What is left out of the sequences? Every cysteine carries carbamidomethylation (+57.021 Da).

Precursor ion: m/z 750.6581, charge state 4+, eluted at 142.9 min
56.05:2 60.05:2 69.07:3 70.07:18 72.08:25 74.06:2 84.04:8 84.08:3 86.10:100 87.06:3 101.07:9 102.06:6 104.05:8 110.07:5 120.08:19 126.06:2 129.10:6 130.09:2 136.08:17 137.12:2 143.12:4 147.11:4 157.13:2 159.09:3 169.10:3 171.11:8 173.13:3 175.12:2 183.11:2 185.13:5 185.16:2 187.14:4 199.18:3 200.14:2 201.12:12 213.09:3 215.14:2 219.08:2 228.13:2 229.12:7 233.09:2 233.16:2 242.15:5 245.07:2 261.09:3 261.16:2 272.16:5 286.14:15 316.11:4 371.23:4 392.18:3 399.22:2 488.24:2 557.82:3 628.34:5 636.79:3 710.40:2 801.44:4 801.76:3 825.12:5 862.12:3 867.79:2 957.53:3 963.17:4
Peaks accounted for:
| m/z | ion |
|---|---|
| 147.11 | y1 +K |
| 74.06 | y1^2 |
| 710.40 | y6 |
| 801.44 | y23^3 |
| 825.12 | y24^3 +A |
| 867.79 | y25^3 +Q |
| 171.11 | b2 +IG |
| 286.14 | b3 +D |
| 399.22 | b4 +L |
| 129.10 | y1-H2O |
| 130.09 | y1-NH3 |
| 143.12 | a2 |
| 371.23 | a4 |
| 157.13 | int LA-CO |
| 173.13 | int LS-CO |
| 183.11 | int LS-H2O |
| 185.13 | int LA |
| 200.14 | int NL-CO |
| 201.12 | int LS |
| 228.13 | int NL |
| 229.12 | int DL |
| 242.15 | int LQ |
| 392.18 | int LDY |
| 60.05 | imm. S |
| 84.04 | imm. Q-NH3 |
| 84.08 | imm. K-NH3 |
| 86.10 | imm. L/I |
| 87.06 | imm. N |
| 101.07 | imm. Q |
| 110.07 | imm. H |
| 120.08 | imm. F |
| 136.08 | imm. Y |
Candidate: IGDLQAFQGHGAGNLAGLKGRLDYLSSLK (0.90)
Mods: none; Formula: C133H215N39O40; Calculated monoisotopic mass: 2998.5989 Da; Precursor error: +1.5 ppm; Matched intensity: 67%; Protein's organism: Homo sapiens; Stretches of unproven order: I1-G2, F7-D23, Y24-L28

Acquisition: The sample originates from Homo sapiens. Sample conditions: strain: U2OS; material: cells; method: SILAC labelling, Q Exactive. Protein digestion was performed with trypsin. The fragments were produced by HCD.